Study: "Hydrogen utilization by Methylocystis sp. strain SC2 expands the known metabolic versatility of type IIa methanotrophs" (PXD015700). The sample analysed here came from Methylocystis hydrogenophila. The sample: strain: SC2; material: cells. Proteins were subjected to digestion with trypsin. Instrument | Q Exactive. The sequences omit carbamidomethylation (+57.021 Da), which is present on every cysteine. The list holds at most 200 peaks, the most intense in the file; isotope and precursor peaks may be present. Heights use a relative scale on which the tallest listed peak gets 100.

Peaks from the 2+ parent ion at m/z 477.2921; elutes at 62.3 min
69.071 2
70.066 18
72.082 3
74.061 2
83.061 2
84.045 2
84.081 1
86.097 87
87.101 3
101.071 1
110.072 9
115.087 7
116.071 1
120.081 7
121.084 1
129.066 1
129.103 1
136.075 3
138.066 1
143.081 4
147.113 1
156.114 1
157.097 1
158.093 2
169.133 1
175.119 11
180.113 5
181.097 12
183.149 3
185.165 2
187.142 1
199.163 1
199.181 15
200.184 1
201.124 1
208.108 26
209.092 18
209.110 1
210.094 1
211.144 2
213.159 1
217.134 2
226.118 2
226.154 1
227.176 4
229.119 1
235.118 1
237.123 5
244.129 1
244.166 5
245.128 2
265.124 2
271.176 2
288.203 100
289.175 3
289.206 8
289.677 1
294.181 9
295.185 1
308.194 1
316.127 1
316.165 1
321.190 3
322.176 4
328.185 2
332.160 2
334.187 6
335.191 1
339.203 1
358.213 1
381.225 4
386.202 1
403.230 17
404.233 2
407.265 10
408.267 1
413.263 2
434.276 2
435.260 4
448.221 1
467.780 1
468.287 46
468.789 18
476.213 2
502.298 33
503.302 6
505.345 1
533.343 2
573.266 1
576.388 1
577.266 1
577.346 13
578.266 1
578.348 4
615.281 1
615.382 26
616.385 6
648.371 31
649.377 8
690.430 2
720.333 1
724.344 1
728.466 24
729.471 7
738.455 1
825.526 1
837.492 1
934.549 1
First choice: QPIIVDLR
P(correct): 0.99
PTMs: none; Molecular formula: C43H76N12O12; Precursor error: -1.0 ppm; Matched intensity: 79%; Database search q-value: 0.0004; Neutral mass: 952.570 Da
Assignments: {"70.07": "imm. P", "72.08": "imm. V", "84.05": "imm. Q-NH3", "86.10": "imm. L/I", "87.10": "imm. L/I 13C", "101.07": "a_1", "158.09": "y_1-NH3", "175.12": "y_1", "183.15": "int. PI-CO", "185.17": "int. IV-CO", "199.18": "int. II-CO", "200.18": "int. II-CO 13C", "201.12": "int. DL-CO", "208.11": "b_2-H2O", "209.09": "b_2-NH3", "209.11": "b_2-H2O 13C", "210.09": "b_2-NH3 13C", "211.14": "int. PI", "213.16": "int. IV", "226.12": "b_2", "227.18": "int. II", "229.12": "int. DL", "271.18": "y_2-NH3", "288.20": "y_2", "289.21": "y_2 13C", "308.19": "y_5²⁺", "321.19": "b_3-H2O", "322.18": "b_3-NH3", "328.19": "int. IVD", "339.20": "b_3", "386.20": "y_3-NH3", "403.23": "y_3", "404.23": "y_3 13C", "413.26": "y_7²⁺", "434.28": "b_4-H2O", "435.26": "b_4-NH3", "468.29": "p-H2O²⁺", "468.79": "p-H2O²⁺ 13C", "502.30": "y_4", "503.30": "y_4 13C", "533.34": "b_5-H2O", "615.38": "y_5", "616.39": "y_5 13C", "648.37": "b_6-H2O", "649.38": "b_6-H2O 13C", "728.47": "y_6", "729.47": "y_6 13C", "825.53": "y_7"}